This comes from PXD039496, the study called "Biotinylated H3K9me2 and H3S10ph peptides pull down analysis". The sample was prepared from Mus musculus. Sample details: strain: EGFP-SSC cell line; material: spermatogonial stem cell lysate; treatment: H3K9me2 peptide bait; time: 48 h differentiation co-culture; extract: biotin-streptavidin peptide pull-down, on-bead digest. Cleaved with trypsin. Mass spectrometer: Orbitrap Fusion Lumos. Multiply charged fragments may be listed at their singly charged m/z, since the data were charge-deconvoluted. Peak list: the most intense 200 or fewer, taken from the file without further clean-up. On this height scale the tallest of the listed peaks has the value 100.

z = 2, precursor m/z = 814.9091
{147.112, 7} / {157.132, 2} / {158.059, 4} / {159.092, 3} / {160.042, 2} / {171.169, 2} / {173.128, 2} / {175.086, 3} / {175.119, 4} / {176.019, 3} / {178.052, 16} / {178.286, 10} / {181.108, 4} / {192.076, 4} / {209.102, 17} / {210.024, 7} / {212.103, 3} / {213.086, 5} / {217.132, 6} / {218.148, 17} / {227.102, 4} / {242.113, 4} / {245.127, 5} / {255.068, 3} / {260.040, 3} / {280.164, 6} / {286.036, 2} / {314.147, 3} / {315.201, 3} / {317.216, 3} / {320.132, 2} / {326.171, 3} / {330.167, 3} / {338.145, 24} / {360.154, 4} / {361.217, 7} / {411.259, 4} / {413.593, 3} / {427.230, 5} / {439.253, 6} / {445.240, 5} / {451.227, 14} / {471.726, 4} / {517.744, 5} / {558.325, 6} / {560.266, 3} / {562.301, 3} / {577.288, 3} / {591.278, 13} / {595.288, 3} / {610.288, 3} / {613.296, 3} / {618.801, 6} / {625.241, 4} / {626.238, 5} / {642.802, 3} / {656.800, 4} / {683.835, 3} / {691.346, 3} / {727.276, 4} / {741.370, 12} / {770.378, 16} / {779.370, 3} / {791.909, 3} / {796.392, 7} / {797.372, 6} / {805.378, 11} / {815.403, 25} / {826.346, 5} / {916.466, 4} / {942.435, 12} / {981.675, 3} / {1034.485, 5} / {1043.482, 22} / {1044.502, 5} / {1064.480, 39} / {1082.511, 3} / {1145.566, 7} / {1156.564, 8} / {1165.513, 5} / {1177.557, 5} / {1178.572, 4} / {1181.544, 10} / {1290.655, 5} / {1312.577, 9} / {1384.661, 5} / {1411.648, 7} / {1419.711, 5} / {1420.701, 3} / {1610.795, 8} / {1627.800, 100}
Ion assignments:
m/z 147.112: y(1)
m/z 218.148: y(2)
m/z 317.216: y(3)
m/z 562.301: y(5)
m/z 691.346: y(6)
m/z 805.378: y(7)
m/z 942.435: y(8)
m/z 471.726: y(8)^2+
m/z 1043.482: y(9)
m/z 1156.564: y(10)
m/z 1384.661: y(12)
m/z 741.370: y(13)^2+
m/z 245.127: b(2)
m/z 360.154: b(3)
m/z 1181.544: b(10)
m/z 591.278: b(10)^2+
m/z 1312.577: b(11)
m/z 656.800: b(11)^2+
m/z 1411.648: b(12)
m/z 683.835: y(12)-H2O^2+
m/z 217.132: a(2)
m/z 326.171: internal PS[+27.9949]L
m/z 439.253: internal PS[+27.9949]LL
Sequence: FPS[+27.9949]LLTHNENMVAK
Confidence in the match: 50%
Other possibilities: FPSLLT[+27.9949]HNENMVAK - 25%; another sequence or form - 25%
Localization is not certain.